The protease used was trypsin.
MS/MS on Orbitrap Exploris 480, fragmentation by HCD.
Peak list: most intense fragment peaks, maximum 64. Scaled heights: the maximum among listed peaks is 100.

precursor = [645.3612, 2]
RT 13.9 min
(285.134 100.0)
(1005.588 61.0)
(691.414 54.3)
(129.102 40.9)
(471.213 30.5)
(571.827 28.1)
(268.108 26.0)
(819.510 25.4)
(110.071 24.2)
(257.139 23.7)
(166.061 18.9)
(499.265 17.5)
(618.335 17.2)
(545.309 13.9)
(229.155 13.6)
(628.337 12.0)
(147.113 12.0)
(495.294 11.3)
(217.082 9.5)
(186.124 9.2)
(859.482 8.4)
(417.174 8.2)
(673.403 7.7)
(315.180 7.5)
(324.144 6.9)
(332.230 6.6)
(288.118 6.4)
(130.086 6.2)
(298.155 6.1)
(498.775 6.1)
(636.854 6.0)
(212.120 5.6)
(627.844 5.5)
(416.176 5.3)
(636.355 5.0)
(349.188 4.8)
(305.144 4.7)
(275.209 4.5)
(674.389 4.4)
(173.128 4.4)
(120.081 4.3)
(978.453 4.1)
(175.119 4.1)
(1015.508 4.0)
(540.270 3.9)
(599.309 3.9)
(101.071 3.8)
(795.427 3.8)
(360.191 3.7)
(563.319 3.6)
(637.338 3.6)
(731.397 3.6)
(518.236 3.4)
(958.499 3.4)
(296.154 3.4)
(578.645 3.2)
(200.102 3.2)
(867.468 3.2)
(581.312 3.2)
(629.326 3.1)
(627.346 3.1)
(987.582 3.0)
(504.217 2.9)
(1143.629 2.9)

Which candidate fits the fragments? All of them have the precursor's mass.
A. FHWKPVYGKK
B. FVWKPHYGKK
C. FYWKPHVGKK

A
Series b and y, matched ions: 14 for A, 9 for B and 7 for C.

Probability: 0.99
Fragment assignments:
  147.113 y_1
  275.209 y_2
  332.230 y_3
  495.294 y_4
  691.414 y_6
  819.510 y_7
  1005.588 y_8
  571.827 y_9++
  285.134 b_2
  471.213 b_3
  599.309 b_4
  795.427 b_6
  958.499 b_7
  1015.508 b_8
  129.102 y_1-H2O
  130.086 y_1-NH3
  674.389 y_6-NH3
  563.319 y_9-NH3++
  257.139 a_2
  636.355 precursor-H2O++
  636.854 precursor-NH3++
  186.124 internal GK
  315.180 internal WK
  324.144 internal HW
  349.188 internal YGK
  360.191 internal PVY
  545.309 internal PVYGK
  110.071 imm. H
  120.081 imm. F